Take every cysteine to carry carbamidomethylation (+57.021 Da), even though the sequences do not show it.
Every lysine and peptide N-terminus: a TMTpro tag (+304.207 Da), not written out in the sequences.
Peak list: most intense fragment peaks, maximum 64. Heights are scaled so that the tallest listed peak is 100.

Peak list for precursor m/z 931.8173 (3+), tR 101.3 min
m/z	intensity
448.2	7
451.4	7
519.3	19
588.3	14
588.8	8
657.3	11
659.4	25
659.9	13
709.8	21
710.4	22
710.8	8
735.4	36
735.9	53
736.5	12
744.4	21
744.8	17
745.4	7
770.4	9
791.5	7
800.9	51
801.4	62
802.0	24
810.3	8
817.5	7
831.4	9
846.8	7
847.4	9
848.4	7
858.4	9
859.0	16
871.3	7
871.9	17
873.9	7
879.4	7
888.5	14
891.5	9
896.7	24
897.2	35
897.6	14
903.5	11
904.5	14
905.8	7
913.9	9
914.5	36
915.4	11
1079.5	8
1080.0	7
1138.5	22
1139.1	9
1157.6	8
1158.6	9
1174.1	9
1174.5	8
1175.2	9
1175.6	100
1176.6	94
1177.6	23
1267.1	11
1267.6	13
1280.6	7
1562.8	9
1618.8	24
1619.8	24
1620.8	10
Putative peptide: LADLWLDDATSLPSGSGTAVAWSR 60%
Measured neutral mass: 2792.430 Da
Peak identities:
448.2	7	y_3
451.4	7	none
519.3	19	y_4
588.3	14	y_12++
588.8	8	none
657.3	11	none
659.4	25	none
659.9	13	none
709.8	21	none
710.4	22	none
710.8	8	none
735.4	36	none
735.9	53	none
736.5	12	none
744.4	21	none
744.8	17	none
745.4	7	none
770.4	9	none
791.5	7	none
800.9	51	b_12-H2O++
801.4	62	none
802.0	24	none
810.3	8	b_12++
817.5	7	none
831.4	9	none
846.8	7	none
847.4	9	y_8
848.4	7	none
858.4	9	b_13++
859.0	16	none
871.3	7	none
871.9	17	none
873.9	7	none
879.4	7	none
888.5	14	none
891.5	9	none
896.7	24	none
897.2	35	none
897.6	14	none
903.5	11	b_5
904.5	14	none
905.8	7	none
913.9	9	none
914.5	36	none
915.4	11	none
1079.5	8	b_19-H2O++
1080.0	7	none
1138.5	22	b_20++
1139.1	9	none
1157.6	8	y_12-H2O
1158.6	9	y_12-NH3
1174.1	9	b_21++
1174.5	8	none
1175.2	9	none
1175.6	100	y_12
1176.6	94	none
1177.6	23	none
1267.1	11	b_22++
1267.6	13	none
1280.6	7	none
1562.8	9	none
1618.8	24	b_12
1619.8	24	b_12 M+1
1620.8	10	none

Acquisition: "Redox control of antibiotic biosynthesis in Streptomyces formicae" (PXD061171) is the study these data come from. This one is from Streptomyces formicae. Sample details: material: whole-cell biomass; medium: SFM agar; time: 5 days growth. Protease for the digest: trypsin. Peptides were fragmented with CID and the spectra were recorded on Orbitrap Eclipse. The fragment scans are low resolution (about ±0.5 m/z).